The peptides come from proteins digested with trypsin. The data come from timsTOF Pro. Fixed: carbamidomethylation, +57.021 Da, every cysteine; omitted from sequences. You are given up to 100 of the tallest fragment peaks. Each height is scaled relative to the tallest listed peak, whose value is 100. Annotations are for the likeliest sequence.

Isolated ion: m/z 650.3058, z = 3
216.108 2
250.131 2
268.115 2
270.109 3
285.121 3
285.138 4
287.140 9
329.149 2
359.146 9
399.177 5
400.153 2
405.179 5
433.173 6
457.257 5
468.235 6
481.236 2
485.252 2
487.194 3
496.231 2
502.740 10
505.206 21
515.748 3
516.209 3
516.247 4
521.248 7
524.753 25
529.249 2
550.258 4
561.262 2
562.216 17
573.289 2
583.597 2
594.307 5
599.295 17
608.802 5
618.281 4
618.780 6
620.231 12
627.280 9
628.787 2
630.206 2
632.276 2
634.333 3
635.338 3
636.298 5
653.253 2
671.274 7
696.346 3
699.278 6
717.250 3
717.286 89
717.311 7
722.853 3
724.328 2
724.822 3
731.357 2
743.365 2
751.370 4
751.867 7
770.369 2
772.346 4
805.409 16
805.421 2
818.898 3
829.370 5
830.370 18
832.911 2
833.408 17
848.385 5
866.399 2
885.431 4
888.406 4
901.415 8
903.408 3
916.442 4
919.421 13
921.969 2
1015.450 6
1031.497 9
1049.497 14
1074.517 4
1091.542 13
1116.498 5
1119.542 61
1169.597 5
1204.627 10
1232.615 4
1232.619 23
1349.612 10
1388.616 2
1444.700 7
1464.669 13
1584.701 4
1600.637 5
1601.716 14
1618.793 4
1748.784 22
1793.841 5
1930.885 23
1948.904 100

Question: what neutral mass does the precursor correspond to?
Using (m/z − 1.00728) × 3, the mass is 1947.896 Da.

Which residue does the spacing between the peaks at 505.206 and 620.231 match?
The gap equals 115.025 and corresponds to aspartate (D), which has a residue mass of 115.027.

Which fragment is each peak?
270.11,internal PDG
285.12,y2
359.15,y6++
399.18,internal FHN
433.17,internal PDGY
457.26,a4
485.25,b4
487.19,y4-H2O
496.23,internal FHNP
505.21,y4
515.75,b9-H2O++
521.25,internal PHTNA
524.75,b9++
562.22,internal PDGYE
583.60,y15+++
599.30,b5
618.28,y11-H2O++
620.23,y5
627.28,y11++
634.33,internal PHTNAL
696.35,b6
699.28,y6-H2O
717.29,y6
722.85,b13++
751.37,b14++
805.41,a7
830.37,y7
833.41,b7
888.41,b16-H2O++
901.42,y8
916.44,b8-H2O
1015.45,y9
1091.54,a10
1116.50,y10
1119.54,b10
1204.63,a11
1232.62,b11
1444.70,b13
1584.70,y14-NH3
1601.72,y14
1748.78,y15
1793.84,b16
1948.90,p

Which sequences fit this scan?
SLFHNPHTNALPDGYEH [99%]